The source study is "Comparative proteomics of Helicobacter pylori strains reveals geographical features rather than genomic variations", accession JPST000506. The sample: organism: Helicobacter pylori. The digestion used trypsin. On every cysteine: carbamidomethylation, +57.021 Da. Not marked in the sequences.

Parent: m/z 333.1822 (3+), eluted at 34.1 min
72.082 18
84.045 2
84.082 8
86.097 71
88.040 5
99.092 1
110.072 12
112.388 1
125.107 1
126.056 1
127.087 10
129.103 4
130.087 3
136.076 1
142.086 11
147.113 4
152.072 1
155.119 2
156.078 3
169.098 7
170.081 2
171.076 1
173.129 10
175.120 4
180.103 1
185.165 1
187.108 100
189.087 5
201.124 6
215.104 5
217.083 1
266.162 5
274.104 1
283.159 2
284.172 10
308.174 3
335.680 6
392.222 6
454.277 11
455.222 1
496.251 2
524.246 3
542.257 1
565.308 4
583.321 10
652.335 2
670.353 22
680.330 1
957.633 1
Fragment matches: {"y1 +K": 147.11, "y2 +H": 284.17, "y4 +GL": 454.28, "y5 +E": 583.32, "y6 +S": 670.35, "y6^2": 335.68, "y7^2 +L": 392.22, "b2 +DV": 215.10, "y1-H2O": 129.10, "y1-NH3": 130.09, "y2-H2O": 266.16, "y5-H2O": 565.31, "y5-H2O^2": 283.16, "a1": 88.04, "a2": 187.11, "int LS-CO": 173.13, "int SE-CO": 189.09, "int LS": 201.12, "int SE": 217.08, "int SEG": 274.10, "int GLH": 308.17, "immonium V": 72.08, "immonium E-H2O": 84.05, "immonium K-NH3": 84.08, "immonium L/I": 86.10, "immonium H": 110.07}
Candidate: DVLSEGLHK - 0.99
Modified residues: none
Molecular formula: C43H72N12O15
Theoretical neutral mass: 996.5240 Da
Error: +0.8 ppm
Matched intensity: 85%
Bond coverage: 6 of 8
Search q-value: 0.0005
From protein: Tumor necrosis factor alpha-inducing protein (AA977_02720, A0A1A9HEG3)
Measured neutral mass: 996.525 Da